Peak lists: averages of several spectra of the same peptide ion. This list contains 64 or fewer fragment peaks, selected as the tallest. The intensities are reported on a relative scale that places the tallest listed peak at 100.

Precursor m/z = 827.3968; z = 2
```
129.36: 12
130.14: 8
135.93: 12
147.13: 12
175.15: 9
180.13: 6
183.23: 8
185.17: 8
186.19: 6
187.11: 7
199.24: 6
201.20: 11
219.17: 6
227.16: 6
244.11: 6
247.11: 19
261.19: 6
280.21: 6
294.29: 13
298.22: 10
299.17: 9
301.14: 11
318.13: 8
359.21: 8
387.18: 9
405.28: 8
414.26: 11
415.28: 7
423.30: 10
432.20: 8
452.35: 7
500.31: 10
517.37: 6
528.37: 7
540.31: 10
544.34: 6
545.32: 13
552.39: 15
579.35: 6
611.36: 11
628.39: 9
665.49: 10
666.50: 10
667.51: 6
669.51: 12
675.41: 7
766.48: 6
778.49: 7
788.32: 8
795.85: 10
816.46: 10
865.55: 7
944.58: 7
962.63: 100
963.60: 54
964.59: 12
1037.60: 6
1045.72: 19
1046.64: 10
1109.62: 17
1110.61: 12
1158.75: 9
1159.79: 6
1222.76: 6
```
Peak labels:
147.13	y1
294.29	y2
423.30	y3
552.39	y4
665.49	y5
778.49	y6
865.55	y7
962.63	y8
1109.62	y9
1222.76	y10
247.11	b2
318.13	b3
432.20	b4
545.32	b5
405.28	y3-H2O
944.58	y8-H2O
301.14	b3-NH3
414.26	b4-H2O
528.37	b5-NH3
675.41	b6-NH3
219.17	a2
517.37	a5
963.60	y8 13C
1110.61	y9 13C
Sequence: MDANLM[+15.9949]PSLLEEFK, near certain, 99%
Modifications: oxidation on M6
Elemental formula: C72H116N16O24S2
Bonds covered: 12 of 13
Residues the ladder does not order: M1-D2

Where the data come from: Sample: Zea mays. Fragmentation | HCD. Fragments were measured at unit resolution, so match them within 0.5 m/z.